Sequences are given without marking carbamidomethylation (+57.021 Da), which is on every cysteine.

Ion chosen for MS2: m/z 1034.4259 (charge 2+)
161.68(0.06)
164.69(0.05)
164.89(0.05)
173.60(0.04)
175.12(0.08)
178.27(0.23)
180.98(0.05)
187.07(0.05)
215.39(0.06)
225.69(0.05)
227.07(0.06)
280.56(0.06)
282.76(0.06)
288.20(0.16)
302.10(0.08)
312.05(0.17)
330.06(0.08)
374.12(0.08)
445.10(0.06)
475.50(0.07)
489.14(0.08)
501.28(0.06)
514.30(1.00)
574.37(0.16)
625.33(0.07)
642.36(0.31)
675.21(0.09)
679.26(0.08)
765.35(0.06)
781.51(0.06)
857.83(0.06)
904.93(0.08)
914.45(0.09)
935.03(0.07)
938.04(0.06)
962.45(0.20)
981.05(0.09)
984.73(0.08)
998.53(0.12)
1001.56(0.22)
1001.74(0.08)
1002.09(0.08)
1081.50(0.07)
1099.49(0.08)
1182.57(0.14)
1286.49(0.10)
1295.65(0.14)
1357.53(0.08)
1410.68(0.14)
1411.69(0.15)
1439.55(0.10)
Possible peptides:
1) ADDEEDLS[Phospho]DENIQPELR (very high)
Modifications: phosphorylation on S8
Elemental formula: C80H127N22O40P
Explained intensity: 46%
Neutral mass: 2066.837 Da
Order not shown by the fragments: A1-D2, E4-D6, L7-D9, E10-I12, P14-E15
Fragment assignments:
y1: 175.12
b2: 187.07
y2: 288.20
b3: 302.10
internal DEE: 374.12
internal DDEE: 489.14
y4: 514.30
y5-NH3: 625.33
y5: 642.36
b6: 675.21
y8: 998.53
y10-H3PO4: 1182.57
y11-H3PO4: 1295.65
y12-H3PO4: 1410.68
y12-H3PO4 iso1: 1411.69

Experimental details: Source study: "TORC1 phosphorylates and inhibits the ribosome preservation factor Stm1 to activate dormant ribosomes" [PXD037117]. Organisms in this study: Saccharomyces cerevisiae and Homo sapiens. Experimental condition: extract: phosphopeptides (Fe(III)-IMAC enrichment). Recorded on Orbitrap Fusion Lumos.